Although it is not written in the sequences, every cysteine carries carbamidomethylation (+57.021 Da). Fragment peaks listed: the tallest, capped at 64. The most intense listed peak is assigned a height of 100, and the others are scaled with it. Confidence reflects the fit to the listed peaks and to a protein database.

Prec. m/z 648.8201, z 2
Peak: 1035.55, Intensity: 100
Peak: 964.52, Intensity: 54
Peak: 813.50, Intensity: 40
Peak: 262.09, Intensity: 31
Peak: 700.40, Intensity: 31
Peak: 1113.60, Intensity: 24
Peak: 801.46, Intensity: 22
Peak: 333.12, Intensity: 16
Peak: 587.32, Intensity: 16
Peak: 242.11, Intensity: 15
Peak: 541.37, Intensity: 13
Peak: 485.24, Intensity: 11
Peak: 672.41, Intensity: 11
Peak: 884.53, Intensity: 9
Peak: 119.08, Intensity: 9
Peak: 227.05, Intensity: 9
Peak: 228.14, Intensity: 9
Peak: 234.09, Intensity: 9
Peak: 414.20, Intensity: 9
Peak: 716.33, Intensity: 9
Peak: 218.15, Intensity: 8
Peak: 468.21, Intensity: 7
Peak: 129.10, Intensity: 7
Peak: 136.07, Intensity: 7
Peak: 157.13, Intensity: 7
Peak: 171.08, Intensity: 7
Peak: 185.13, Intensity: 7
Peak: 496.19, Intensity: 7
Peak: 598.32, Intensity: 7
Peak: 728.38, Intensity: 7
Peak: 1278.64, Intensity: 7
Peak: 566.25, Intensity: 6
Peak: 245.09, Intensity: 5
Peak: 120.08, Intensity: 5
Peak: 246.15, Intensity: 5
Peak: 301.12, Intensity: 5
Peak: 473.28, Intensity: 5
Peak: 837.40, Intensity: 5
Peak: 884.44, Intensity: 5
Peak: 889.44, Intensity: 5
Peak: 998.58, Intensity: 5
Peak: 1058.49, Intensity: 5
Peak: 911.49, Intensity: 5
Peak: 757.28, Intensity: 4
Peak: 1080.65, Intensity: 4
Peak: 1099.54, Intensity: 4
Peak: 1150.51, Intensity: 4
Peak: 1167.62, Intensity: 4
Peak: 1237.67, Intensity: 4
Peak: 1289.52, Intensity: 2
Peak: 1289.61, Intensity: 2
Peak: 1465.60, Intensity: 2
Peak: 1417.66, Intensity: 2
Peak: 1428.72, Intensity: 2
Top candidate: TCAYEMPLLAK
Confidence: 0.99
Modified residues: only the fixed ones
Chemical formula: C57H93N13O17S2
Error: +0.2 ppm
Matched intensity: 47%
Bond coverage: 7 of 10
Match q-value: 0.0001
Order not fixed by the main ion series: T1-C2, P7-L9
Explained peaks:
ion	m/z
y9	1035.55
y8	964.52
b2	262.09
y7	801.46
b3	333.12
y5	541.37
y6	672.41
a2	234.09
y2	218.15
y1-H2O	129.10
immonium Y	136.07
b4	496.19
b10	1150.51
Probable second peptide in the scan: ALDNALINLNAR (2+, m/z 649.36): b2 185.13, b4 414.20, b6 598.32, y7 813.50, y8 884.53, y10 1113.60

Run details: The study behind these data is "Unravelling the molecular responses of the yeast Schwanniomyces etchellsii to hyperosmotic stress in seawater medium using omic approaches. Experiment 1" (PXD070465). Sample conditions: organism: Schwanniomyces etchellsii; strain: CECT 11406; material: yeast cells. The proteins underwent trypsin digestion. Instrument of acquisition: TripleTOF 6600+.